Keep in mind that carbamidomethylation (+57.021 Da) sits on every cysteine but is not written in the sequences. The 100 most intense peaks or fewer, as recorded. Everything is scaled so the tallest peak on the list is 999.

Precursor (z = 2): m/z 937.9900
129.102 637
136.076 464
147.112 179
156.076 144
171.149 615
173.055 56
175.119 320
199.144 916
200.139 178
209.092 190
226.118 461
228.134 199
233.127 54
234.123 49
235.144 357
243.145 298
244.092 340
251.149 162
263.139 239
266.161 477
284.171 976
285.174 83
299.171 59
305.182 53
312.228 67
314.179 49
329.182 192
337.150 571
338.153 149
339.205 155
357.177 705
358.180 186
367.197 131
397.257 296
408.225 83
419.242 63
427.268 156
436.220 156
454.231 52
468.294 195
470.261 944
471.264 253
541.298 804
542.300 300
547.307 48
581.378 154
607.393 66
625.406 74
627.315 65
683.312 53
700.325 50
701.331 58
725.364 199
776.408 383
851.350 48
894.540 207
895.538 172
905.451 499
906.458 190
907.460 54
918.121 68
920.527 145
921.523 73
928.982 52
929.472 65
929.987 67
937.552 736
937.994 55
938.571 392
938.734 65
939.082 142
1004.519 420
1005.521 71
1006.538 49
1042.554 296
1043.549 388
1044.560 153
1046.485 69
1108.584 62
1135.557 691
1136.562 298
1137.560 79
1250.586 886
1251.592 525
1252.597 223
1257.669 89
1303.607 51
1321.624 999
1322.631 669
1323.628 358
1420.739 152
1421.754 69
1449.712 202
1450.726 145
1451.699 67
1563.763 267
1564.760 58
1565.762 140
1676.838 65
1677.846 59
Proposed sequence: VVLNKADMVETQQLMR 0.90
PTMs: none; Monoisotopic mass: 1873.9754 Da; Error: -5.3 ppm; Share of listed intensity explained: 40%; Species: Homo sapiens
Annotation: y1 at 175.119 | y3 at 419.242 | y4 at 547.307 | y6 at 776.408 | y7 at 905.451 | y8 at 1004.519 | y9 at 1135.557 | y10 at 1250.586 | y11 at 1321.624 | y12 at 1449.712 | y12^2 at 725.364 | y13 at 1563.763 | y14 at 1676.838 | b2 at 199.144 | b3 at 312.228 | b6 at 625.406 | y11-H2O at 1303.607 | b6-H2O at 607.393 | a2 at 171.149 | precursor-H2O^2 at 928.982 | precursor^2 at 937.994 | int NKA at 314.179 | int LNKA at 427.268 | y7 13C at 906.458 | y7 13C2 at 907.460 | y8 13C at 1005.521 | y9 13C at 1136.562 | y9 13C2 at 1137.560 | y10 13C at 1251.592 | y10 13C2 at 1252.597 | y11 13C at 1322.631 | y11 13C2 at 1323.628 | y12 13C at 1450.726 | y13 13C at 1564.760 | y14 13C at 1677.846

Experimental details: The biological material was derived from Homo sapiens. Sample conditions: material: lung tissue; clinical group: adjacent non-tumor lung; method: label-free LC-MS/MS, Q Exactive, basic reversed-phase fractionation; fraction: bRPLC fraction 10. Digestion: trypsin. The experiment used HCD for fragmentation.